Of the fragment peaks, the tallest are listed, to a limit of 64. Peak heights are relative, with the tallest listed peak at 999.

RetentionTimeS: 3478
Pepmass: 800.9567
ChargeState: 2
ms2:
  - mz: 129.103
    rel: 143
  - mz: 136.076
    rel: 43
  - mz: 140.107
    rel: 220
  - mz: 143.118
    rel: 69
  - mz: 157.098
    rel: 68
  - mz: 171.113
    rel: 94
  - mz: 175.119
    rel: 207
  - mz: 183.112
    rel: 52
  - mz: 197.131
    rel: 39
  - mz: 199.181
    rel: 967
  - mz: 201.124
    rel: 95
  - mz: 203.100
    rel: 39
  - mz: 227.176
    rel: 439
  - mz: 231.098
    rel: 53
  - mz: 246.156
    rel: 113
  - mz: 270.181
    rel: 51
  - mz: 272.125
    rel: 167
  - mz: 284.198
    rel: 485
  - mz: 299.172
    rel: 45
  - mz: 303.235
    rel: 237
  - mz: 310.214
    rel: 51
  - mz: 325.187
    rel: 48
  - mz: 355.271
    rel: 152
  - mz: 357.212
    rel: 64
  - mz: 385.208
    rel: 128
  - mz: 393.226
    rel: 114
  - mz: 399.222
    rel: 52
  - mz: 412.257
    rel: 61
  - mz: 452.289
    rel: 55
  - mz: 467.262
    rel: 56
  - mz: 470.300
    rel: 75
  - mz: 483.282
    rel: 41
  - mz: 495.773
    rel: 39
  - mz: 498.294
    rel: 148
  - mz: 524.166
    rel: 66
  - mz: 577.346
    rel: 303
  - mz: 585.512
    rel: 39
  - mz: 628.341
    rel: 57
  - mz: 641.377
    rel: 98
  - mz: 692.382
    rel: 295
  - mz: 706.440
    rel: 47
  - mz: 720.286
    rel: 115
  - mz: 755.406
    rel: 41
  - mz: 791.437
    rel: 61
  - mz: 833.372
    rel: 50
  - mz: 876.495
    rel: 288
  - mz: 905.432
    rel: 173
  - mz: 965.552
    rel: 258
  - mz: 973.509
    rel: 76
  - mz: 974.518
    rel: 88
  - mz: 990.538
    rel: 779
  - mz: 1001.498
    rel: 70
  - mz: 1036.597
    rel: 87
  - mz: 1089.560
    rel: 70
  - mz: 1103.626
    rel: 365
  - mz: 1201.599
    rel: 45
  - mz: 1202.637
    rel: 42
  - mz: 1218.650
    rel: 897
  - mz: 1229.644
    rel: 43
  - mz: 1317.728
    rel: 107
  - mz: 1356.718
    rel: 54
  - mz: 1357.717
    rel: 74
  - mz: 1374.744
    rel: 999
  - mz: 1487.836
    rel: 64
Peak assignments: 175.119 y1 +R; 246.156 y2 +A; 393.226 y3 +F; 577.346 y4 +K(prop); 876.495 y6 +K(prop)D; 990.538 y7 +N; 495.773 y7++; 1103.626 y8 +I; 1218.650 y9 +D; 1317.728 y10 +V; 1374.744 y11 +G; 1487.836 y12 +I; 227.176 b2 +II; 284.198 b3 +G; 498.294 b5 +VD; 973.509 y7-NH3; 1356.718 y11-H2O; 1357.717 y11-NH3; 199.181 a2; 470.300 a5; 129.103 int. GV-CO; 143.118 int. IG-CO; 157.098 int. GV; 171.113 int. IG; 270.181 int. IGV; 272.125 int. GVD; 299.172 int. NK(prop); 385.208 int. IGVD; 412.257 int. INK(prop); 974.518 y7-NH3 isotope
Possible identities:
#1 IIGVDINK(prop)DK(prop)FAR (prob. 90%)
Mods: propionylation on K8 and propionylation on K10; Chemical formula: C73H121N19O21; Calculated monoisotopic mass: 1599.8984 Da; Intensity explained: 72%; Backbone bonds with an ion: 11 of 12; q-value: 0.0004; Protein's organism: Homo sapiens; Observed mass: 1599.899 Da; Order not fixed by the main ion series: K8-D9

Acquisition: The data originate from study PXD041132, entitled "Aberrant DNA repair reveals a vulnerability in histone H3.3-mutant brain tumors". Sample from Homo sapiens. Experimental condition: run type: blank. Proteins were subjected to digestion with trypsin. Run on Q Exactive HF, fragmented with HCD.